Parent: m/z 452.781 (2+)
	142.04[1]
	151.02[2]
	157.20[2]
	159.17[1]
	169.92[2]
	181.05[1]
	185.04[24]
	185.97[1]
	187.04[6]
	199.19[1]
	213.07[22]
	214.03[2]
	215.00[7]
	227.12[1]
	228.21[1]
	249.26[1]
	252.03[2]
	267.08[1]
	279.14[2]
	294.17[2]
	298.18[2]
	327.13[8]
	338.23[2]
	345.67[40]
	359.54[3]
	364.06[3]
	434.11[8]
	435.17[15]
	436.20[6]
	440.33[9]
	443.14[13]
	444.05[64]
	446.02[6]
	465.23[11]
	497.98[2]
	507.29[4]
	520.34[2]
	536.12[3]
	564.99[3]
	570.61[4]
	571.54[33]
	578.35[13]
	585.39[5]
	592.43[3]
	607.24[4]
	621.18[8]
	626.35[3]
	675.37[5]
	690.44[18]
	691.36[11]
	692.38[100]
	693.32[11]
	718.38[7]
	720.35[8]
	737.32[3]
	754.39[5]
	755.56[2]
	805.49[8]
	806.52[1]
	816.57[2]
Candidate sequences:
1) VLNLWQK[+4.0251]: 0.99
Mods: a SILAC label on K7 | Elemental formula: C43H65[2H]4N11O10 | Monoisotopic mass: 903.5480 Da | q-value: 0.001 | Stretches of unproven order: none
Fragment ions: y1 at 151.02 | a2 at 185.04 | b2 at 213.07 | y2 at 279.14 | b3 at 327.13 | b4 at 440.33 | parent-H2O++ at 444.05 | y3 at 465.23 | y4 at 578.35 | b5 at 626.35 | y5-NH3 at 675.37 | y5 at 692.38 | y5 iso1 at 693.32 | b6-NH3 at 737.32 | b6 at 754.39 | b6 iso1 at 755.56 | y6 at 805.49 | y6 iso1 at 806.52

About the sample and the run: Taxon: Homo sapiens. Conditions of this sample: strain: Flp-In T-REx 293; material: cells; time: 3 h induction. Digested with trypsin. Instrument used: LTQ Orbitrap Elite. Fragment m/z values are accurate only to about 0.5.